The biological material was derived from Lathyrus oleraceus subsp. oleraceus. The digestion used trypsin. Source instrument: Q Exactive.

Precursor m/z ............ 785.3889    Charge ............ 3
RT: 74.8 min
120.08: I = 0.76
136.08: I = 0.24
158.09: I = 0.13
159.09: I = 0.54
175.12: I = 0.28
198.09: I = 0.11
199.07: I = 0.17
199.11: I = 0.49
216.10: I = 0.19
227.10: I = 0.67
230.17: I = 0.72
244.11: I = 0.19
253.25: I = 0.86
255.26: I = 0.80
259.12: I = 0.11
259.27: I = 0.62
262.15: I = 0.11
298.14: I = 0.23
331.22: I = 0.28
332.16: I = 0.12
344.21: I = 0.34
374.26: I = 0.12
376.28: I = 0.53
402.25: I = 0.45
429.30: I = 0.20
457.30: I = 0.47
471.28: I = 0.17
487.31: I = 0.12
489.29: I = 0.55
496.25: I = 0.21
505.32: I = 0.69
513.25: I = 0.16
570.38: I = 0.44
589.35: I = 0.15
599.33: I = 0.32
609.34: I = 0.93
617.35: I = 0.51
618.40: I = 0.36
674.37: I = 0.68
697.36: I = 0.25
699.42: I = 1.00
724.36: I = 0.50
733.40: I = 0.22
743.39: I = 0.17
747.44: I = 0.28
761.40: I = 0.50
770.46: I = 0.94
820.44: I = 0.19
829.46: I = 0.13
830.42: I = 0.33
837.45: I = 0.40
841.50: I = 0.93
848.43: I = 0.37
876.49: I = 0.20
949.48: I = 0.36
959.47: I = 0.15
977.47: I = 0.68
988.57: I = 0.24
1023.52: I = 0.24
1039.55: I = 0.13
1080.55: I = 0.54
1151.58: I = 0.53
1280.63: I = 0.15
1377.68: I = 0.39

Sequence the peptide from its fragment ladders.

For the precursor at m/z 785.3889 in charge state 3+, the neutral mass is 2353.145 Da.

The y series is read from the C-terminus and starts from water plus a proton (19.018):
y1 175.12: +156.10 = R
y2 262.15: +87.03 = S
y4 496.25: +234.10 = a gap that may be A + Y, or F + S, or H + P (this step gives no order)
y5 609.34: +113.09 = L/I
y6 724.36: +115.02 = D
y7 837.45: +113.09 = L/I
y8 1023.52: +186.07 = W
y9 1080.55: +57.03 = G
y10 1151.58: +71.03 = A
y11 1280.63: +129.05 = E
y12 1377.68: +97.05 = P
MH+ exceeds the last y ion by 976.47, corresponding to a gap (residues unknown)

b ions, from the N-terminus, starting at a proton (1.007):
b1 331.22: +330.21 = T with the terminal +229.16
b2 402.25: +71.03 = A
b3 489.29: +87.04 = S
b4 617.35: +128.06 = Q
b5 674.37: +57.02 = G
b6 761.40: +87.03 = S
b7 848.43: +87.03 = S
b8 977.47: +129.04 = E

Partial sequence: (tmt)-TASQGSSEPEAGWLDL{234.10}SR. Mass does not tell L from I, so L stands for either.

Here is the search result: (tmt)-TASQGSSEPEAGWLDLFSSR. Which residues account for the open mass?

234.10 = FS (calculated 234.100)
Total: 2353.139 Da calculated, 2353.145 Da from the precursor.

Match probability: 99%
Ions assigned: [(120.08, "F immonium"), (158.09, "y1-NH3"), (159.09, "W immonium"), (175.12, "y1"), (198.09, "internal SQ-H2O"), (199.11, "internal EP-CO"), (216.10, "internal SQ"), (227.10, "internal EP"), (230.17, "whole tag"), (244.11, "internal GW"), (262.15, "y2"), (298.14, "internal PEA"), (331.22, "b1"), (332.16, "y3-NH3"), (374.26, "a2"), (402.25, "b2"), (471.28, "b3-H2O"), (489.29, "b3"), (496.25, "y4"), (589.35, "a4"), (599.33, "b4-H2O"), (609.34, "y5"), (617.35, "b4"), (674.37, "b5"), (724.36, "y6"), (733.40, "a6"), (743.39, "b6-H2O"), (761.40, "b6"), (820.44, "a7"), (830.42, "b7-H2O"), (837.45, "y7"), (848.43, "b7"), (949.48, "a8"), (959.47, "b8-H2O"), (977.47, "b8"), (1023.52, "y8"), (1080.55, "y9"), (1151.58, "y10"), (1280.63, "y11"), (1377.68, "y12")]
Probably mixed in: (tmt)-NILEAAFNTNYEEIEK(tmt)/3 at m/z 786.09, with y1 376.28, b2 457.30, y2 505.32, b3 570.38, y3 618.40, b4 699.42, y4 747.44, b5 770.46, b6 841.50, y5 876.49, b7 988.57, y6 1039.55